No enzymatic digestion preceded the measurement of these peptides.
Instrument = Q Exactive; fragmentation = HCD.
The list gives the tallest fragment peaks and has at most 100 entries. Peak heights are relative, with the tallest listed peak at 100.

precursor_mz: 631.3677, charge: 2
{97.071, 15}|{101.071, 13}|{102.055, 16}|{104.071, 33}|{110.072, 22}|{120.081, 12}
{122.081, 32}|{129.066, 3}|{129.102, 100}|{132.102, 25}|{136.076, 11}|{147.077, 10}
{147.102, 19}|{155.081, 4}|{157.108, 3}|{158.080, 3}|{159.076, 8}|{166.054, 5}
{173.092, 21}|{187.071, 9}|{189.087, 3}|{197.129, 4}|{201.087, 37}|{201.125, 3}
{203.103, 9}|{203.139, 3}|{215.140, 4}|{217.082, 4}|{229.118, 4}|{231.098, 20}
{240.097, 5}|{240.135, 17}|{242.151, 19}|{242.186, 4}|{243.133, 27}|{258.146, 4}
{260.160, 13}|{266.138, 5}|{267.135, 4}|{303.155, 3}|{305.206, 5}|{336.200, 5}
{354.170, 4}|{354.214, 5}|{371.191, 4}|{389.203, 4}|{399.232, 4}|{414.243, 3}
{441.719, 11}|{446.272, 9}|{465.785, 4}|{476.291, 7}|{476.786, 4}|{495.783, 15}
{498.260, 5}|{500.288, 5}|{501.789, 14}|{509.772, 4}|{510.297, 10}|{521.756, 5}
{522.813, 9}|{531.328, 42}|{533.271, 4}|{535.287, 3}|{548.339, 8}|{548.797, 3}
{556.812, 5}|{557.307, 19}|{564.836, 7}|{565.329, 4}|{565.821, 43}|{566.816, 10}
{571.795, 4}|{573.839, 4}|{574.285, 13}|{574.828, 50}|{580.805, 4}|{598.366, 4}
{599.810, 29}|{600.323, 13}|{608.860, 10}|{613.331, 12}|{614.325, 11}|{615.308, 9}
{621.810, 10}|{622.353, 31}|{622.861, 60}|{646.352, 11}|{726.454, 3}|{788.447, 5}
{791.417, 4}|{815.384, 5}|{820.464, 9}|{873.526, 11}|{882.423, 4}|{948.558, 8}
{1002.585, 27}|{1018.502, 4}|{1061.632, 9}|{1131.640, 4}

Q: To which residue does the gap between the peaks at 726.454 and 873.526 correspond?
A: gap=147.072; residue=phenylalanine (F); residue mass=147.068

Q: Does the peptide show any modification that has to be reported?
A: The answer is no.

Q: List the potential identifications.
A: AELKRKFEQL [very high, 99%]

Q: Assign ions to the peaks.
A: {"imm Q": 101.071, "imm E": 102.055, "imm F": 120.081, "y1": 132.102, "a2": 173.092, "b2": 201.087, "y2-H2O": 242.151, "y2-NH3": 243.133, "y2": 260.160, "y3-H2O": 371.191, "y3": 389.203, "y7-H2O++": 465.785, "b8++": 501.789, "y8-NH3++": 522.813, "y8++": 531.328, "int. KFEQ": 533.271, "b9-H2O++": 556.812, "b9-NH3++": 557.307, "b9++": 565.821, "b5": 598.366, "precursor-H2O++": 622.353, "precursor-NH3++": 622.861, "y5-H2O": 646.352, "b6": 726.454, "y6": 820.464, "b7": 873.526, "y7": 948.558, "b8": 1002.585, "y8": 1061.632}